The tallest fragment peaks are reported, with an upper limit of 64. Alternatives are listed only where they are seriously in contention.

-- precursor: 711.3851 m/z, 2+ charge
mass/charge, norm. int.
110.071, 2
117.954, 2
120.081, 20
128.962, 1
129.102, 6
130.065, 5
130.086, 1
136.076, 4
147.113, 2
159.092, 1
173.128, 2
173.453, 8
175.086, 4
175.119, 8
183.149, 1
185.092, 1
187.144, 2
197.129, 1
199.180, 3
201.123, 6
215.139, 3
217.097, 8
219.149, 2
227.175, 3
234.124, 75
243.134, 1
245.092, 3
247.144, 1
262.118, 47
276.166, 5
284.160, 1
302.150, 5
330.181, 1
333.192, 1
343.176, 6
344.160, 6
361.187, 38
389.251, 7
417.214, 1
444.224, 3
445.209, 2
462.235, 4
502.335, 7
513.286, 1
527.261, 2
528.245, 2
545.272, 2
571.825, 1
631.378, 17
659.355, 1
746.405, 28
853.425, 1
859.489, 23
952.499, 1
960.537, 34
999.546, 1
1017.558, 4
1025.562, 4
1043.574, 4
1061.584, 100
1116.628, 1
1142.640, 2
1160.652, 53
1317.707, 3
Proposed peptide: NFVTTLDEILTR
Match confidence: confident, 99%
Lower-ranked matches: n/a
Organism: Sulfurospirillum multivorans
Peak identities: 1061.58 y9, 234.12 a2, 1160.65 y10, 262.12 b2, 361.19 b3, 960.54 y8, 746.41 y6, 859.49 y7, 120.08 F immonium, 631.38 y5, 175.12 y1, 502.34 y4, 389.25 y3, 343.18 b3-H2O, 201.12 internal VT, 344.16 b3-NH3, 276.17 y2, 1043.57 y9-H2O, 462.24 b4, 199.18 internal IL-CO, 227.18 internal IL, 215.14 internal TL, 245.09 b2-NH3, 444.22 b4-H2O, 219.15 internal FV-CO, 545.27 b5-H2O, 1142.64 y10-H2O, 173.13 internal VT-CO, 445.21 b4-NH3, 187.14 internal TL-CO, 247.14 internal FV, 571.83 y10-H2O²⁺, 243.13 internal EI, 197.13 internal TL-H2O, 333.19 a3

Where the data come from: The study covers Sulfurospirillum multivorans and Sulfurospirillum cavolei NBRC 109482. The sample: material: cells; extract: crude extract, short SDS gel cleanup. Protease for the digest: trypsin. Fragment spectra were generated by HCD and measured on Orbitrap Fusion.